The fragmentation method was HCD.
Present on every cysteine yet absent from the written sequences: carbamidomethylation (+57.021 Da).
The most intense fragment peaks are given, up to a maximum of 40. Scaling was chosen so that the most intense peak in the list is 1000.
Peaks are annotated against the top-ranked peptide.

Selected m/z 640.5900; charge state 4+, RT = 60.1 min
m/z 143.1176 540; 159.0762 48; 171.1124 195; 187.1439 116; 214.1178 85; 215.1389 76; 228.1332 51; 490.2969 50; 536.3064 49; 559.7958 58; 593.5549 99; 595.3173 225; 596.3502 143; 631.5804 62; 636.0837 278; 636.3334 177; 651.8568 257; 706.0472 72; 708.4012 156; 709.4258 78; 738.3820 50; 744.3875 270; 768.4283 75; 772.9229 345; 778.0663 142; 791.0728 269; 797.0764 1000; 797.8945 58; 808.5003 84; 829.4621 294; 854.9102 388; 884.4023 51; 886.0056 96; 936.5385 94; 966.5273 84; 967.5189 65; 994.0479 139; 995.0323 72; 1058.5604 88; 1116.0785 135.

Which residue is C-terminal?
It is aspartate (D).

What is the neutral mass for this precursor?
That works out to 2558.331 Da: (m/z − 1.00728) × 4.

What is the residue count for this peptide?
23 amino acid residues.

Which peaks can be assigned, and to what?
y9 2+ = 559.7958; y10 2+ +A = 595.3173; y11 2+ +L = 651.8568; y12 2+ +I = 708.4012; y13 2+ +E = 772.9229; y14 2+ +I = 829.4621; y15 2+ +L = 886.0056; y16 2+ +T = 936.5385; y17 2+ +D = 994.0479; y18 2+ +E = 1058.5604; y18 3+ = 706.0472; y19 2+ +D = 1116.0785; y19 3+ = 744.3875; y20 3+ +T = 778.0663; y21 3+ +G = 797.0764; b2 +GL = 171.1124; b3 +G = 228.1332; b9-H2O = 884.4023; a2 = 143.1176; prec-H2O 4+ = 636.0837; prec-NH3 4+ = 636.3334; GT internal = 159.0762; TL-CO internal = 187.1439; TL internal = 215.1389

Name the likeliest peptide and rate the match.
GLGTDEDTLIEILASRTNKEIRD 0.90

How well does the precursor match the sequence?
The calculated m/z comes out at 640.5870, for an error of +4.7 ppm.

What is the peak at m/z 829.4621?
The signal at m/z 829.4621 is annotated y14 2+: the last 14 residues (IEILASRTNKEIRD), charge 2+.